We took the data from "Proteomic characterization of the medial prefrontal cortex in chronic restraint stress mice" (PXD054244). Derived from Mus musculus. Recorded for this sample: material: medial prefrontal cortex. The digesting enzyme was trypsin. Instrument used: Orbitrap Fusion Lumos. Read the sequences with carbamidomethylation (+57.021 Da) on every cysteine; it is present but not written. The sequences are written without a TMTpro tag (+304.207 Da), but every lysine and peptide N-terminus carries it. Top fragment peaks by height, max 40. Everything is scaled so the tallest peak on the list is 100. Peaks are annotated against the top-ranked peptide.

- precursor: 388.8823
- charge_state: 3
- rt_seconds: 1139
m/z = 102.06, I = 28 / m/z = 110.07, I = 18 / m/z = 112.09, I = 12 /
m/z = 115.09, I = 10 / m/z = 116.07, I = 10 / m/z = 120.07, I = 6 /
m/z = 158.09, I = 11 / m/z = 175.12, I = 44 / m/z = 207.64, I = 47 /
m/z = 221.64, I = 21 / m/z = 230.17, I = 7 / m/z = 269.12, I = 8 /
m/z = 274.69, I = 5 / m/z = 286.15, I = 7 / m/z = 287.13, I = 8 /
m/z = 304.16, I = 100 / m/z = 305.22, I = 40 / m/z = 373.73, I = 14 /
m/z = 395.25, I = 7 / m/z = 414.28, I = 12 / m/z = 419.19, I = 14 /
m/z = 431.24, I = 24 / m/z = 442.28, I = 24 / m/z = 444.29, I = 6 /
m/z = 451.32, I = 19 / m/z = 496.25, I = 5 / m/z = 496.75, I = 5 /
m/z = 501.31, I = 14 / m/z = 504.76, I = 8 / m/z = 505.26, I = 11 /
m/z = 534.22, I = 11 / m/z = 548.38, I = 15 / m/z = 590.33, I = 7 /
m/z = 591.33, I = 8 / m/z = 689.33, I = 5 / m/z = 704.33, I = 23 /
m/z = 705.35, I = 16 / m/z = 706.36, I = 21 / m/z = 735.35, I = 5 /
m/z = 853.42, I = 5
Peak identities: 175.12 (y1); 304.16 (y2); 419.19 (y3); 534.22 (y4); 704.33 (y6); 373.73 (b4^2); 431.24 (b5^2); 158.09 (y1-NH3); 286.15 (y2-H2O); 287.13 (y2-NH3); 501.31 (b2-NH3); 102.06 (imm. E); 112.09 (imm. R-NH3); 305.22 (intact tag)
Suggested sequence: RGLDDER
Certainty: 99%
Theoretical neutral mass: 1163.6219 Da | Matched intensity: 53% | From protein: Eukaryotic translation initiation factor 3 subunit A (Eif3a, P23116) | Order not shown by the fragments: G2-L3